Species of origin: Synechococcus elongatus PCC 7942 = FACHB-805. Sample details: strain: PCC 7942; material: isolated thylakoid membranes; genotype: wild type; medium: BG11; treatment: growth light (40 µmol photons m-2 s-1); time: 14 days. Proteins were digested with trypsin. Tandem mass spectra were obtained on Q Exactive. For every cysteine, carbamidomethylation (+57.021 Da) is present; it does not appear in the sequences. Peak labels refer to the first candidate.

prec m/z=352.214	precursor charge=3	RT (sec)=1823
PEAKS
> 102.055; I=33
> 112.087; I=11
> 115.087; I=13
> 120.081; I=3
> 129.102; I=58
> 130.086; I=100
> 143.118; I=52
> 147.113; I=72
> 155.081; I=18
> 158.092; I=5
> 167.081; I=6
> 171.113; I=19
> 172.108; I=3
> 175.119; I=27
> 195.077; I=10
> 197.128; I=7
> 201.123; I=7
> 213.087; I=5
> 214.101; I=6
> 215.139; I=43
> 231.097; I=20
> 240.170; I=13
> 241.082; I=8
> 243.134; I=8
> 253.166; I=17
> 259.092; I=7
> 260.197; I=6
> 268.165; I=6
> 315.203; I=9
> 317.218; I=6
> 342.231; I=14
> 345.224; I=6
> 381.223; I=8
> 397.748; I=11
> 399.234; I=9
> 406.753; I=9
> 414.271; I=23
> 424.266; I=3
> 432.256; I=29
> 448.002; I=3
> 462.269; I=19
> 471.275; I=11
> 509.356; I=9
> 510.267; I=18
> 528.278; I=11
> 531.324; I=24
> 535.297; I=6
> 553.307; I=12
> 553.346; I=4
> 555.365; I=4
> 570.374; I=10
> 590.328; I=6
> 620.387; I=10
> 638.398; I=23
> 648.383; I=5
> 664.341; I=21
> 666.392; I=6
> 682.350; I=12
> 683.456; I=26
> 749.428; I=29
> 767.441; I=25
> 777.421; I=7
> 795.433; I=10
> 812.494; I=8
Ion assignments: {"y1 +K": 147.113, "y2 +I": 260.197, "y3 +G": 317.218, "y4 +P": 414.271, "y5 +R": 570.374, "y6 +L": 683.456, "y6²⁺": 342.231, "y7 +E": 812.494, "y7²⁺": 406.753, "y8²⁺ +E": 471.275, "b2 +LE": 243.134, "b7": 795.433, "y1-H2O": 129.102, "y1-NH3": 130.086, "y5-NH3": 553.346, "y7-H2O²⁺": 397.748, "y8-H2O²⁺": 462.269, "b7-H2O": 777.421, "a2": 215.139, "a7": 767.441, "int. PGI": 268.165, "int. ELR-H2O": 381.223, "int. ELR": 399.234, "int. LRPG": 424.266, "int. EELR": 528.278, "Imm-E": 102.055, "Imm-R-NH3": 112.087}
Likeliest peptide: LEELRPGIK (prob. 99%)
Mods: none
Chemical formula: C47H83N13O14
Calculated monoisotopic mass: 1053.6182 Da
Matched intensity: 53%
Cleavages seen: 8 of 8
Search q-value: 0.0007
Cleavage: one end was not made by the enzyme